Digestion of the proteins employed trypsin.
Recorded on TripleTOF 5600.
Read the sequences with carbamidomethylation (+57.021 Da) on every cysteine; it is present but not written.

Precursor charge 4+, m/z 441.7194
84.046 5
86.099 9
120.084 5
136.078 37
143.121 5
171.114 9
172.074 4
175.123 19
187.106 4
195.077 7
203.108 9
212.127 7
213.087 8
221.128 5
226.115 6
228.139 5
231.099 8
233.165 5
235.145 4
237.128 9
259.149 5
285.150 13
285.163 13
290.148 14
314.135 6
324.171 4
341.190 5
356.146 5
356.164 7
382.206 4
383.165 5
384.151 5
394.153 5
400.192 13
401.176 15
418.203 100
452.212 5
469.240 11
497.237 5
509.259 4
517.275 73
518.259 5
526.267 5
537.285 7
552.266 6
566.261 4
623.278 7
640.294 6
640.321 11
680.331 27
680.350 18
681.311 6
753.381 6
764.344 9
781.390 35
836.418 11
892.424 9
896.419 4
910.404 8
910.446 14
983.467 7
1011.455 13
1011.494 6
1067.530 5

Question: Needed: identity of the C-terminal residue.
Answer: R (arginine).

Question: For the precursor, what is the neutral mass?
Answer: By the relation M = (m/z − 1.00728) × 4, M is 1762.848 Da.

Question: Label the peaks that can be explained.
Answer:
290.148 → y2 +DR
418.203 → y3 +Q
517.275 → y4 +V
680.331 → y5 +Y
781.390 → y6 +T
1011.494 → y8 +TE
171.114 → b2 +VA
382.206 → b4 +NP
469.240 → b5 +S
526.267 → b6 +G
640.294 → b7 +N
753.381 → b8 +L
983.467 → b10 +TE
400.192 → y3-H2O
401.176 → y3-NH3
764.344 → y6-NH3
892.424 → y7-H2O
497.237 → y8-H2O(2+)
452.212 → b5-NH3
623.278 → b7-NH3
836.418 → b9-H2O
213.087 → internal-TE-H2O
231.099 → internal-TE
84.046 → immonium E-H2O
86.099 → immonium L/I
136.078 → immonium Y

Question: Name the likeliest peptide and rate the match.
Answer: {"VANPSGNLTETYVQDR": 0.99}

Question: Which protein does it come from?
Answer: Filamin-A (FLNA, P21333), residues 1297 to 1312.